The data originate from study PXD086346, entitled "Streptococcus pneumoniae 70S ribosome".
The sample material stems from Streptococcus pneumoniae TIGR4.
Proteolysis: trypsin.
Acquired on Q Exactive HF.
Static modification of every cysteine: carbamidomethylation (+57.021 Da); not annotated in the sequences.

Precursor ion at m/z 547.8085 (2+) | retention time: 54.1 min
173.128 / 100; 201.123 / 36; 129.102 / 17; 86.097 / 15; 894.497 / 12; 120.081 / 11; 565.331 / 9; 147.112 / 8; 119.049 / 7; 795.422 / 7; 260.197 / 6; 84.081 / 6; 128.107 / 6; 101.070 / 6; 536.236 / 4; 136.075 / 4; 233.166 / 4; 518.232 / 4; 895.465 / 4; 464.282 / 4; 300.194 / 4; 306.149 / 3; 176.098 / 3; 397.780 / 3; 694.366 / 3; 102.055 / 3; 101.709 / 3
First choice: TVVTETGFIK (99%)
Modifications: none
Monoisotopic mass: 1093.6019 Da
Error: +0.5 ppm
Share of listed intensity explained: 82%
Bonds covered: 7 of 9
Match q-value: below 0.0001
From protein: Peptidase, M42 (Glutamyl aminopeptidase) family (SP_0627, A0A0H2UP05)
Location: 169-178
Species: Streptococcus pneumoniae
Precursor neutral mass: 1093.602 Da
Residues the ladder does not order: T1-V2, G7-F8
What each peak is: 173.128 -> a2, 201.123 -> b2, 129.102 -> y1-H2O, 86.097 -> Imm-L/I, 894.497 -> y8, 120.081 -> Imm-F, 565.331 -> y5, 147.112 -> y1, 795.422 -> y7, 260.197 -> y2, 84.081 -> Imm-K-NH3, 464.282 -> y4, 300.194 -> b3, 694.366 -> y6, 102.055 -> Imm-E